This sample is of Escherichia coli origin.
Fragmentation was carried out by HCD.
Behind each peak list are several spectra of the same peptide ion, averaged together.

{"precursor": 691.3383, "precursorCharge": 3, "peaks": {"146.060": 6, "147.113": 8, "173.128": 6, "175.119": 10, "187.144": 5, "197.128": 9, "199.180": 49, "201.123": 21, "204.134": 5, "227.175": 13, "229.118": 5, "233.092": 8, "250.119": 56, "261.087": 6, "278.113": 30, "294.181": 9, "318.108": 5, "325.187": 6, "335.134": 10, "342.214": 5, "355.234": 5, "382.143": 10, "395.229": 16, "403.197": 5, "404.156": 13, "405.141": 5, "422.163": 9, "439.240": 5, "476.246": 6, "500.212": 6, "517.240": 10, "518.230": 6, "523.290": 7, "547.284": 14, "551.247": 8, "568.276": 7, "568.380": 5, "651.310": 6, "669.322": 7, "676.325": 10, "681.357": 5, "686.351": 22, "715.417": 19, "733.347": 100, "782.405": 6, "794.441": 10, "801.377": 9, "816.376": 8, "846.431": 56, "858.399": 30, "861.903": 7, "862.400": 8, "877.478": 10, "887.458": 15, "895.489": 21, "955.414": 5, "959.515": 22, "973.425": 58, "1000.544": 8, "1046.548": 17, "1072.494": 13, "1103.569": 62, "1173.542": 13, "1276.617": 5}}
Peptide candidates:
1. LIQLM[+57.0215]NETVDGDYQTFK, 90%
2. LIQLMNE[+57.0215]TVDGDYQTFK, 10%
Same sequence; the site is what is uncertain.
Modifications: carbamidomethylation on M5
Formula: C91H142N22O31S
Theoretical neutral mass: 2070.9932 Da
Share of listed intensity explained: 28%
Bonds covered: 12 of 16
From protein: Pyruvate dehydrogenase E1 component (aceE, P0AFG8)
Protein positions: 311-327
Organism: Escherichia coli
Stretches of unproven order: L4-E7
Identified fragments for the leading candidate: 147.11 (y1); 294.18 (y2); 395.23 (y3); 523.29 (y4); 686.35 (y5); 801.38 (y6); 858.40 (y7); 973.43 (y8); 1072.49 (y9); 1173.54 (y10); 227.18 (b2); 355.23 (b3); 669.32 (y5-NH3); 955.41 (y8-H2O); 199.18 (a2)